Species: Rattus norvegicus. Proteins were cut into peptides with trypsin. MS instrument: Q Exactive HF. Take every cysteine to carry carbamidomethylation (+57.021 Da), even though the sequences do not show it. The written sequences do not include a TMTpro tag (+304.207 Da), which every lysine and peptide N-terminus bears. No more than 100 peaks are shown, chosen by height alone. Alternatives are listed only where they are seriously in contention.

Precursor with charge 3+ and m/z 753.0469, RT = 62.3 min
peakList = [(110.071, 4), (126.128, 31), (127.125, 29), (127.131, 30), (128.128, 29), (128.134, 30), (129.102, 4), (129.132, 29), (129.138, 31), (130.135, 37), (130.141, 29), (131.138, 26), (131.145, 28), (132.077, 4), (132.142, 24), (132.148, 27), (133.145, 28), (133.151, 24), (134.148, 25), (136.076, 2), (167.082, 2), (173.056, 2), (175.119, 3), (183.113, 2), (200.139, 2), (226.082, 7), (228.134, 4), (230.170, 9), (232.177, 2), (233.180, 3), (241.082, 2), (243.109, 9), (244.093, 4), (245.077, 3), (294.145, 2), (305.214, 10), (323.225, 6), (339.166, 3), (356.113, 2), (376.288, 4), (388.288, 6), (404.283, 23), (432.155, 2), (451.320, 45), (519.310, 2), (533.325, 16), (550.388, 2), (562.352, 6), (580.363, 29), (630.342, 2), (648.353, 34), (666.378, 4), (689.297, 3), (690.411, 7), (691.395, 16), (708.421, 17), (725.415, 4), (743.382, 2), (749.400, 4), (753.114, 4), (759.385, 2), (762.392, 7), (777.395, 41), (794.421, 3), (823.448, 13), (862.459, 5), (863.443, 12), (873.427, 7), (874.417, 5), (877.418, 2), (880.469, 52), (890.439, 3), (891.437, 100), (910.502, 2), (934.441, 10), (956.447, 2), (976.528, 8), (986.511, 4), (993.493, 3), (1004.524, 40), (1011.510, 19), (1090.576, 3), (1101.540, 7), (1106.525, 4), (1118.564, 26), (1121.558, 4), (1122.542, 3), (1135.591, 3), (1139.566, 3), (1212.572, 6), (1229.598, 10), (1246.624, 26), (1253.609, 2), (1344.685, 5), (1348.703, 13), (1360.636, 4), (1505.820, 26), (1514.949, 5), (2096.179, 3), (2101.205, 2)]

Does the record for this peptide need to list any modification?
Yes. Modification(s): deamidation on N3.

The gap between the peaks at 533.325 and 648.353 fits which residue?
Spacing 115.028 -> asparagine (N) with deamidation, residue mass 115.027.

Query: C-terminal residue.
Lysine (K)

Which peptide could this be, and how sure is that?
VEN(+0.98)ENLNQMGDQEK
How sure: confident
Competing matches: n/a

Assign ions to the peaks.
126.128 reporter, 127.125 reporter, 127.131 reporter, 128.128 reporter, 128.134 reporter, 129.132 reporter, 129.138 reporter, 130.135 reporter, 130.141 reporter, 131.138 reporter, 131.145 reporter, 132.142 reporter, 132.148 reporter, 133.145 reporter, 133.151 reporter, 134.148 reporter, 173.056 internal GD, 200.139 internal NL-CO, 226.082 internal EN-H2O, 228.134 internal NL, 243.109 internal NQ, 244.093 internal EN, 245.077 internal EN(+0.98), 305.214 tag ion, 376.288 a(1), 404.283 b(1), 432.155 internal QMGD, 451.320 y(1), 533.325 b(2), 562.352 y(2)-H2O, 580.363 y(2), 630.342 b(3)-H2O, 648.353 b(3), 690.411 y(3)-H2O, 691.395 y(3)-NH3, 708.421 y(3), 749.400 a(4), 759.385 b(4)-H2O, 777.395 b(4), 823.448 y(4), 862.459 y(5)-H2O, 863.443 y(5)-NH3, 873.427 b(5)-H2O, 874.417 b(5)-NH3, 880.469 y(5), 891.437 b(5), 976.528 a(6), 986.511 b(6)-H2O, 993.493 y(6)-H2O, 1004.524 b(6), 1011.510 y(6), 1090.576 a(7), 1101.540 b(7)-NH3, 1118.564 b(7), 1121.558 y(7)-H2O, 1122.542 y(7)-NH3, 1139.566 y(7), 1229.598 b(8)-NH3, 1246.624 b(8), 1253.609 y(8), 1360.636 b(9)-NH3

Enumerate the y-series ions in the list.
y1, y2, y3, y4, y5, y6, y7 and y8.